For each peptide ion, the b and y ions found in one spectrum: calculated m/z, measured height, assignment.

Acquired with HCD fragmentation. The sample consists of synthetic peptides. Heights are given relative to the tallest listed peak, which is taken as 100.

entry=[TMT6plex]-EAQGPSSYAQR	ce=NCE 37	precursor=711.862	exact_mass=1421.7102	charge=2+
#Ion m/z,rel_int (%),Ion
175.119,86,y(1)
303.178,10,y(2)
359.213,100,b(1)
374.215,13,y(3)
430.250,57,b(2)
537.278,12,y(4)
558.308,79,b(3)
615.330,61,b(4)
624.310,11,y(5)
799.415,24,b(6)
808.395,34,y(7)
865.416,73,y(8)
886.447,51,b(7)
993.475,37,y(9)
1049.510,32,b(8)
1064.512,93,y(10)
1120.547,35,b(9)
1248.606,32,b(10)

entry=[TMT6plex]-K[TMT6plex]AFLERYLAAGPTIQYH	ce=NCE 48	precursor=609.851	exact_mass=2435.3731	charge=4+
#Ion m/z,rel_int (%),Ion
156.077,100,y(1)
294.218,4,b(1)^2
319.140,9,y(2)
329.736,4,b(2)^2
401.925,4,b(6)^3
403.270,8,b(3)^2
456.280,2,b(7)^3
459.812,5,b(4)^2
493.974,3,b(8)^3
517.654,5,b(9)^3
524.334,8,b(5)^2
541.333,5,b(10)^3
560.340,10,b(11)^3
587.428,5,b(1)
592.691,1,b(12)^3
602.384,5,b(6)^2
658.465,1,b(2)
683.916,3,b(7)^2
740.458,4,b(8)^2
775.977,7,b(9)^2
805.534,2,b(3)
811.495,6,b(10)^2
840.006,11,b(11)^2
888.532,1,b(12)^2
918.618,1,b(4)
1047.660,2,b(5)

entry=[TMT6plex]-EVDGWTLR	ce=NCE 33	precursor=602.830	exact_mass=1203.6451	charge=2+
#Ion m/z,rel_int (%),Ion
175.119,51,y(1)
288.203,4,y(2)
359.213,22,b(1)
389.251,2,y(3)
458.281,8,b(2)
573.308,86,b(3)
575.330,3,y(4)
630.330,14,b(4)
632.352,100,y(5)
747.378,6,y(6)
816.409,17,b(5)
846.447,13,y(7)
917.457,23,b(6)
1030.541,10,b(7)

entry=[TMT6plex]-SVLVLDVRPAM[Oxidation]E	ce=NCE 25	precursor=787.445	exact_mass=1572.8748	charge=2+
#Ion m/z,rel_int (%),Ion
317.202,4,b(1)
416.271,7,b(2)
463.186,6,y(4)
529.355,7,b(3)
556.355,7,b(8)^2
619.287,1,y(5)
628.423,8,b(4)
713.918,5,b(11)^2
718.355,100,y(6)
741.507,4,b(5)
833.382,2,y(7)
856.534,82,b(6)
946.466,4,y(8)
955.603,1,b(7)
1045.535,2,y(9)
1111.704,1,b(8)
1158.619,2,y(10)

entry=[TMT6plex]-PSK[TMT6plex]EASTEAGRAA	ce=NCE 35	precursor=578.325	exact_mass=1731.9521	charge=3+
#Ion m/z,rel_int (%),Ion
161.092,14,y(2)
374.215,14,y(4)
386.260,12,b(3)^2
445.252,55,y(5)
450.781,54,b(4)^2
486.300,37,b(5)^2
529.816,22,b(6)^2
574.294,10,y(6)
580.340,26,b(7)^2
644.861,100,b(8)^2
660.359,5,y(11)^2
680.380,42,b(9)^2
703.875,12,y(12)^2
708.890,36,b(10)^2
762.374,22,y(8)
833.411,26,y(9)
962.454,9,y(10)

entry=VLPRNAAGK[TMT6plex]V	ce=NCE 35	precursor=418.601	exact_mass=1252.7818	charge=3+
#Ion m/z,rel_int (%),Ion
118.086,2,y(1)
213.160,6,b(2)
472.796,3,y(7)^2
475.344,2,y(2)
521.322,100,y(8)^2
532.366,11,y(3)
577.864,5,y(9)^2
603.403,5,y(4)
651.394,1,b(6)
674.440,3,y(5)
788.483,5,y(6)

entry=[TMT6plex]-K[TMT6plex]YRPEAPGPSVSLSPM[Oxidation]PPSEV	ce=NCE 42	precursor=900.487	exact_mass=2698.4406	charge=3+
#Ion m/z,rel_int (%),Ion
118.086,1,y(1)
247.129,4,y(2)
334.161,6,y(3)
431.214,32,y(4)
453.800,2,b(3)^2
528.266,100,y(5)
566.848,17,b(5)^2
587.428,8,b(1)
602.366,5,b(6)^2
650.893,2,b(7)^2
679.403,13,b(8)^2
727.930,4,b(9)^2
750.491,3,b(2)
771.446,30,b(10)^2
820.980,18,b(11)^2
864.496,42,b(12)^2
921.038,14,b(13)^2
964.554,14,b(14)^2
1013.080,3,b(15)^2
1132.688,8,b(5)
1203.725,4,b(6)

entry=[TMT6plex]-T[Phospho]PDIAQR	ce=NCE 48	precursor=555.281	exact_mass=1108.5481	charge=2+
#Ion m/z,rel_int (%),Ion
175.119,100,y(1)
303.178,10,y(2)
350.193,1,y(6)^2
374.215,21,y(3)
411.184,11,b(1)
487.299,87,y(4)
602.326,20,y(5)
623.264,8,b(3)
699.378,20,y(6)

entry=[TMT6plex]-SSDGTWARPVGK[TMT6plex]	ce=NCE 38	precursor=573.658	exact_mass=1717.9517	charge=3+
#Ion m/z,rel_int (%),Ion
315.213,17,y(4)^2
317.202,10,b(1)
376.276,10,y(1)
393.263,6,y(5)^2
404.234,4,b(2)
433.297,41,y(2)
519.261,56,b(3)
521.822,4,y(7)^2
532.366,16,y(3)
545.778,35,b(8)^2
576.283,6,b(4)
600.856,82,y(9)^2
629.418,100,y(4)
658.370,4,y(10)^2
677.330,42,b(5)
701.886,11,y(11)^2
863.410,14,b(6)
934.447,9,b(7)

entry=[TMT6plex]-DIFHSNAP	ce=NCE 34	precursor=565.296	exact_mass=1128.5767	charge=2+
#Ion m/z,rel_int (%),Ion
116.071,8,y(1)
187.108,6,y(2)
301.151,1,y(3)
345.197,5,b(1)
371.708,37,b(4)^2
415.224,35,b(5)^2
472.245,100,b(6)^2
507.764,95,b(7)^2
525.242,1,y(5)
605.350,40,b(3)
742.409,15,b(4)
829.441,4,b(5)
943.484,2,b(6)

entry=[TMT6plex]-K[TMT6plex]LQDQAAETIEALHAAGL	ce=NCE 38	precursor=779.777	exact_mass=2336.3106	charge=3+
#Ion m/z,rel_int (%),Ion
132.102,2,y(1)
189.123,4,y(2)
294.218,4,b(1)^2
331.198,1,y(4)
350.760,3,b(2)^2
414.789,7,b(3)^2
468.257,14,y(5)
472.302,54,b(4)^2
536.332,21,b(5)^2
571.850,26,b(6)^2
581.341,2,y(6)
587.428,5,b(1)
607.369,35,b(7)^2
671.890,58,b(8)^2
700.512,1,b(2)
722.414,100,b(9)^2
778.956,27,b(10)^2
781.420,1,y(8)
828.571,2,b(3)
843.477,88,b(11)^2
878.996,54,b(12)^2
935.538,9,b(13)^2
943.598,6,b(4)
1071.656,2,b(5)
1142.693,2,b(6)
1213.730,2,b(7)
1342.773,3,b(8)
1443.821,2,b(9)